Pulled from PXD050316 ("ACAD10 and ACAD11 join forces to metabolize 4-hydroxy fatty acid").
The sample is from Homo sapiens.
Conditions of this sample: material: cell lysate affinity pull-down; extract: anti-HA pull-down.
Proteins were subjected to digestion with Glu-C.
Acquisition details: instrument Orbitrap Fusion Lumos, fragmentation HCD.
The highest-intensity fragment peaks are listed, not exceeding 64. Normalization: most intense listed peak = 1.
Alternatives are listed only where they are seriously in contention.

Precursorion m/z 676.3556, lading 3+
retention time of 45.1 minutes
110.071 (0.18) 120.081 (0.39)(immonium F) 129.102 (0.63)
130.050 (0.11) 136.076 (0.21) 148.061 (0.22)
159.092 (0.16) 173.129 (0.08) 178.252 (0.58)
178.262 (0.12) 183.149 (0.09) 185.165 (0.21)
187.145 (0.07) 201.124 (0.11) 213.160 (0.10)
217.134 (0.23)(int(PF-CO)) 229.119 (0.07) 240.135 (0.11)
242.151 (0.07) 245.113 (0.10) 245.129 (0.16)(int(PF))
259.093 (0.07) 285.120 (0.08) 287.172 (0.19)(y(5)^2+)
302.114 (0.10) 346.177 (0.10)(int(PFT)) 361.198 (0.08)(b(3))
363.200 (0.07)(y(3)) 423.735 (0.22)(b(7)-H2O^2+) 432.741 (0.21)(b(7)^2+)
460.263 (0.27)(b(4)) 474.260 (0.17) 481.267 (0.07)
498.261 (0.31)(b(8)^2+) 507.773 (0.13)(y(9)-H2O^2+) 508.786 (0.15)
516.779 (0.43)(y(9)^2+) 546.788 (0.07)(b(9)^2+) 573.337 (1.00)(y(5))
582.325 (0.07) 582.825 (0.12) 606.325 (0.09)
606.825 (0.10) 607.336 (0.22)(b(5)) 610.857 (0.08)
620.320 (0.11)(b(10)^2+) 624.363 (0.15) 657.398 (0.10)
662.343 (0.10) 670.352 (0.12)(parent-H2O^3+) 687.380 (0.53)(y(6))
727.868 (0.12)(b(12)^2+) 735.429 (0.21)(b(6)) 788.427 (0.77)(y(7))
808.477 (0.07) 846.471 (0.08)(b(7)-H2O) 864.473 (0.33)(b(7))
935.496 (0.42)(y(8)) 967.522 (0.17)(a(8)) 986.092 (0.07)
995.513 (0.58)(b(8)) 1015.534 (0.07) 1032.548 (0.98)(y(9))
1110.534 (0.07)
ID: GFRVFKEMPFTNPLTRS, high
Modified residues: none; Calculated mass: 2026.0459 Da; Precursor mass error: -0.4 ppm